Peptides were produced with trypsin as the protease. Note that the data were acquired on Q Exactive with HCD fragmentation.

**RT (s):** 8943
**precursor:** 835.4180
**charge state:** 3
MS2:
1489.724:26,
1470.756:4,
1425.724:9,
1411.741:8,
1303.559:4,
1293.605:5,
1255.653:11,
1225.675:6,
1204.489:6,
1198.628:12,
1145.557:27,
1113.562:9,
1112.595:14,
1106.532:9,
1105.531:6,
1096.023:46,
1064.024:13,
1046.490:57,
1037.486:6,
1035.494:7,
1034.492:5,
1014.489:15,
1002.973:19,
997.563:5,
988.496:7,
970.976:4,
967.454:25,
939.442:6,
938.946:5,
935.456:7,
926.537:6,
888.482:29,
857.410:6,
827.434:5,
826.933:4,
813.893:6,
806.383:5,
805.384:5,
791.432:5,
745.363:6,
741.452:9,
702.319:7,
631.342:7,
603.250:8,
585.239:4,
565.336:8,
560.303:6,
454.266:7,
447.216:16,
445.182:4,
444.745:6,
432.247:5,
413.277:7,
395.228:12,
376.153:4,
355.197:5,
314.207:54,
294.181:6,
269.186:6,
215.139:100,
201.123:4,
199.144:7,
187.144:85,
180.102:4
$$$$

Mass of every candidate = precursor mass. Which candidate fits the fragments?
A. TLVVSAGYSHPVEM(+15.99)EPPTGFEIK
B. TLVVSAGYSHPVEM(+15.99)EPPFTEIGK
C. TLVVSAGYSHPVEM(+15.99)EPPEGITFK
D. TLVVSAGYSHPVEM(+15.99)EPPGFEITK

The answer is C, TLVVSAGYSHPVEM(+15.99)EPPEGITFK. In terms of matched b and y ions, the counts are 18 for A, 18 for B, 20 for C and 18 for D.

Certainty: secure
Ion assignments:
m/z 187.144: a2+
m/z 199.144: VV internal
m/z 215.139: b2+
m/z 294.181: y2+
m/z 314.207: b3+
m/z 376.153: VEM(+15.99) internal
m/z 395.228: y3+
m/z 413.277: b4+
m/z 444.745: y8++
m/z 445.182: GYSH internal
m/z 565.336: y5+
m/z 745.363: y13++
m/z 791.432: b8+
m/z 805.384: y14-NH3++
m/z 813.893: y14++
m/z 857.410: b16++
m/z 888.482: y8+
m/z 935.456: y17-CH4SO++
m/z 938.946: y16++
m/z 939.442: y16++ 13C
m/z 967.454: y17++
m/z 970.976: y18-CH4SO++
m/z 1002.973: y18++
m/z 1014.489: y19-CH4SO++
m/z 1037.486: y19-H2O++
m/z 1046.490: y19++
m/z 1064.024: y20-CH4SO++
m/z 1096.023: y20++
m/z 1113.562: y21-CH4SO++
m/z 1145.557: y21++
m/z 1293.605: y11+
m/z 1425.724: y13-CH4SO+
m/z 1489.724: y13+